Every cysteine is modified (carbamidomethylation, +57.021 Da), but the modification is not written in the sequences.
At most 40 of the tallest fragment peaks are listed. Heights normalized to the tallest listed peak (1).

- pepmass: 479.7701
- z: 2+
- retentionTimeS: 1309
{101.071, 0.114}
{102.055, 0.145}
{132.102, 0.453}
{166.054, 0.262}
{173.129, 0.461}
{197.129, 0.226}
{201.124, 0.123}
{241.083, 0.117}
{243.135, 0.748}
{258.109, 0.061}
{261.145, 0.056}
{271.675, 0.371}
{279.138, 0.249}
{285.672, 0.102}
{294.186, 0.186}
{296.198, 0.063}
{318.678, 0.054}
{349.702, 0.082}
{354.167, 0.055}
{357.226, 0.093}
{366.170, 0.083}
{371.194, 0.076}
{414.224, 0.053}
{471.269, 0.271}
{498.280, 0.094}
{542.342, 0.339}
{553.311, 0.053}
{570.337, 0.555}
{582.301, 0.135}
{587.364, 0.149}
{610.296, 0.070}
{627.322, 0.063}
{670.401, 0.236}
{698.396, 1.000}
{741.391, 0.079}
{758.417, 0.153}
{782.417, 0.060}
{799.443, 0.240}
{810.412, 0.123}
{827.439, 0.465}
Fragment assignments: 101.071 = imm. Q; 102.055 = imm. E; 132.102 = y1; 173.129 = a2; 201.124 = b2; 243.135 = y2-H2O; 258.109 = internal QE; 261.145 = y2; 285.672 = b5(2+); 349.702 = b6(2+); 357.226 = b3; 371.194 = y3-H2O; 414.224 = b7(2+); 471.269 = b4; 498.280 = internal RNVQ; 542.342 = a5; 553.311 = b5-NH3; 570.337 = b5; 670.401 = a6; 698.396 = b6; 741.391 = y6-NH3; 758.417 = y6; 799.443 = a7; 810.412 = b7-NH3; 827.439 = b7
Best candidate: SIRNVQEL
Confidence in the match: very strong, 99%
Error: +1.4 ppm | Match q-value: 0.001 | Protein match: Collagen alpha-1(VI) chain (COL6A1, P12109) | Position in protein: 680-687 | Protein's organism: Homo sapiens | Residues whose order the peaks leave open: S1-I2

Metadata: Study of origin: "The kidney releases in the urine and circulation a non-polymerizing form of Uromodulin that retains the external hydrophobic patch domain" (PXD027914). The sample under study is from Homo sapiens. Sample conditions: method: Orbitrap Fusion Lumos, chymotrypsin digest, EThcD. Digested with chymotrypsin. Fragmentation used: HCD.